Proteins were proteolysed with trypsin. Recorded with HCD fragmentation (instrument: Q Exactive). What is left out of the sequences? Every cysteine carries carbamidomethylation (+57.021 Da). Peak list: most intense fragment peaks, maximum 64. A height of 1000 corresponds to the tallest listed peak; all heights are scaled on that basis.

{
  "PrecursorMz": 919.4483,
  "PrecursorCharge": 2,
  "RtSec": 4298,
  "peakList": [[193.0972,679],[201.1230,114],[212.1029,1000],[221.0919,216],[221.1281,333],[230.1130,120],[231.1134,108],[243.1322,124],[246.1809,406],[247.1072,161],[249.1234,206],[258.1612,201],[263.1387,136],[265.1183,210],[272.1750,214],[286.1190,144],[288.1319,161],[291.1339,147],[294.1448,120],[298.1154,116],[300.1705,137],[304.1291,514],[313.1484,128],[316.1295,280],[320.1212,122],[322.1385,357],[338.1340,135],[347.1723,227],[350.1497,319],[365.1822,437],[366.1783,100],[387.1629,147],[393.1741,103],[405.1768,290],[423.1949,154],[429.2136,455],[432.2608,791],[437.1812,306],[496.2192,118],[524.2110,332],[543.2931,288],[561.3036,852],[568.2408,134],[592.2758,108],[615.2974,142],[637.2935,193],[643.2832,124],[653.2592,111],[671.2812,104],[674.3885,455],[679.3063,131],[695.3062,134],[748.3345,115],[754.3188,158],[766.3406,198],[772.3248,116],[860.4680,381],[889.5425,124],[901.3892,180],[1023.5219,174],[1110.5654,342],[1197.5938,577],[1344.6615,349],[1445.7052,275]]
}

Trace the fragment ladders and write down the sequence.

For precursor m/z 919.4483 and charge 2+: neutral mass 1836.882 Da.

Beginning at water plus a proton (19.018), read the y ions from the C-terminus:
y2 246.1809: +227.1631 = possibly K + V
y3 432.2608: +186.0799 = W
y4 561.3036: +129.0428 = E
y5 674.3885: +113.0849 = L/I
y6 860.4680: +186.0795 = W
y7 1023.5219: +163.0539 = Y
y8 1110.5654: +87.0435 = S
y9 1197.5938: +87.0284 = S
y10 1344.6615: +147.0677 = F
y11 1445.7052: +101.0437 = T
From the final y ion to the whole peptide (MH+): 392.18 = an unassigned stretch

b series | from N-terminus | start H+ (1.007):
b? 230.1130: +229.1057 = possibly Q + T
b? 393.1741: +163.0611 = Y

Putting the steps together: [gap 229.1057]YTFSSYWLEW[gap 227.1631]. This is not a full sequence. L stands for leucine or isoleucine, which have the same mass.

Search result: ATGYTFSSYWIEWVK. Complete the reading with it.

229.1057 Da is ATG, whose residues add up to 229.106.
227.1631 Da is VK, whose residues add up to 227.163.
Peptide mass: 1836.872 Da (calculated).

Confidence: 99%
Annotation: 212.1029 is b3-H2O | 230.1130 is b3 | 246.1809 is y2 | 304.1291 is internal-TGY-H2O | 320.1212 is internal-SSY-H2O | 322.1385 is internal-TGY | 338.1340 is internal-SSY | 365.1822 is a4 | 393.1741 is b4 | 429.2136 is internal-WIE | 432.2608 is y3 | 437.1812 is internal-SYW | 524.2110 is internal-SSYW | 543.2931 is y4-H2O | 561.3036 is y4 | 592.2758 is internal-YWIE | 674.3885 is y5 | 860.4680 is y6 | 1023.5219 is y7 | 1110.5654 is y8 | 1197.5938 is y9 | 1344.6615 is y10 | 1445.7052 is y11